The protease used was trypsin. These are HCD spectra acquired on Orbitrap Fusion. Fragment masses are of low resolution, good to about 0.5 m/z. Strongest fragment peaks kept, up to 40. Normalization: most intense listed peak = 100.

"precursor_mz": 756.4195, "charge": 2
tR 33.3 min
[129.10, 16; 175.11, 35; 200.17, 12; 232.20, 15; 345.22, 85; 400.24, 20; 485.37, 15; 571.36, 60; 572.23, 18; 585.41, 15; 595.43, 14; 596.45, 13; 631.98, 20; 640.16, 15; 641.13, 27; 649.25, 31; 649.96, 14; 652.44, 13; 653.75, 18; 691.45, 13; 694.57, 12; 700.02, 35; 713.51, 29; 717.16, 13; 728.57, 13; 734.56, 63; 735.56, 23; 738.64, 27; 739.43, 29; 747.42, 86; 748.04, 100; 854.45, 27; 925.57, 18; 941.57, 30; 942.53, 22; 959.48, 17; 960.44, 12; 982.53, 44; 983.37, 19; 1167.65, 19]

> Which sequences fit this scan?
ITQGLGAGSRPEIGR (prob. 99%)

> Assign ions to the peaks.
747.42 = precursor-H2O 2+, 345.22 = y3, 571.36 = y5, 982.53 = y10-NH3, 700.02 = y14 2+, 175.11 = y1, 649.25 = y13 2+, 941.57 = b10, 854.45 = y8-NH3, 942.53 = y9, 400.24 = b4, 1167.65 = b12, 983.37 = y10-NH3 M+1, 572.23 = y5 M+1, 925.57 = y9-NH3, 585.41 = y12 2+, 485.37 = a5, 232.20 = y2

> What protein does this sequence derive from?
Cell division protein FtsZ (ftsZ, A0A7Y7UPH8, Sphingomonas sanguinis), residues 68 to 82 (other genes whose proteins hold it: 2).

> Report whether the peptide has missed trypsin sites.
The peptide contains none.

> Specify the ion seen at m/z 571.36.
The ion observed at m/z 571.36 is y5. It represents the last 5 residues (PEIGR), charge 1+.